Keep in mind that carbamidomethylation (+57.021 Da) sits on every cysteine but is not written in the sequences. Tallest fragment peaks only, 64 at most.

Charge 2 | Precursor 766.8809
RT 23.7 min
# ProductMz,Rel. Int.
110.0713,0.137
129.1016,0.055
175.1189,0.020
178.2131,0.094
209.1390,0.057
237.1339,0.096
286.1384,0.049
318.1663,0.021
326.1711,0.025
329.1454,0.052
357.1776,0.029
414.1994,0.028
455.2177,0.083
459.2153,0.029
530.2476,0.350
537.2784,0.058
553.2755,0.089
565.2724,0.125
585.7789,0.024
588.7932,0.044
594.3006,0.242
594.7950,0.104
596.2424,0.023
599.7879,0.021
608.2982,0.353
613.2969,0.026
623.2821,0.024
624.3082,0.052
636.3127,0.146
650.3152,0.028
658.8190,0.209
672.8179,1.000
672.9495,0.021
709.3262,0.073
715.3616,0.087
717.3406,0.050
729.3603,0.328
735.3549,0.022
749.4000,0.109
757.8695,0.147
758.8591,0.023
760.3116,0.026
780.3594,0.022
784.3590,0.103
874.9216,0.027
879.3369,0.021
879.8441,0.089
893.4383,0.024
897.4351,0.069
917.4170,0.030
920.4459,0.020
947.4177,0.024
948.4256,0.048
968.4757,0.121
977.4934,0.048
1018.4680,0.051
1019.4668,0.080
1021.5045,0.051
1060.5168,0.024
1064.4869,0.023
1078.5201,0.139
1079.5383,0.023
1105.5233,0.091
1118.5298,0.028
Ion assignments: {"y3 +EIG": 318.1663, "y4 +H": 455.2177, "y6 +TG": 613.2969, "y8 +GN": 784.3590, "y9 +L": 897.4351, "y10 +A": 968.4757, "y11 +H": 1105.5233, "y11++": 553.2755, "y12++ +A": 588.7932, "y13++ +A": 624.3082, "y15++ +GE": 717.3406, "b3 +VGE": 286.1384, "b4 +A": 357.1776, "b6 +AH": 565.2724, "b7 +A": 636.3127, "b8 +L": 749.4000, "b10 +GN": 920.4459, "b11 +T": 1021.5045, "b12 +G": 1078.5201, "b13++ +H": 608.2982, "b14++ +E": 672.8179, "b15++ +I": 729.3603, "y7-H2O": 709.3262, "b12-H2O": 1060.5168, "b13-NH3++": 599.7879, "a2": 129.1016, "a6": 537.2784, "prec-H2O++": 757.8695, "int(GEAA)": 329.1454, "imm. H": 110.0713, "b12 M+1": 1079.5383}
Top candidate: VGEAAHALGNTGHEIG
Reliability: 99%
Theoretical neutral mass: 1531.7379 Da
Mass error: +6.1 ppm
Intensity explained: 64%
Backbone bonds with an ion: 13 of 15
Precursor neutral mass: 1531.747 Da
Cleavage: one end was not made by the enzyme

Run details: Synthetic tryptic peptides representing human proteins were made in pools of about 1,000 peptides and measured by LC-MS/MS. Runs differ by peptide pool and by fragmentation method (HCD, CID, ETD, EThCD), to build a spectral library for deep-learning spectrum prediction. The sample: run type: standard; material: synthetic tryptic peptide pool. The instrument in this experiment was Orbitrap Fusion ETD; ions were fragmented by HCD. The peptides are synthetic standards.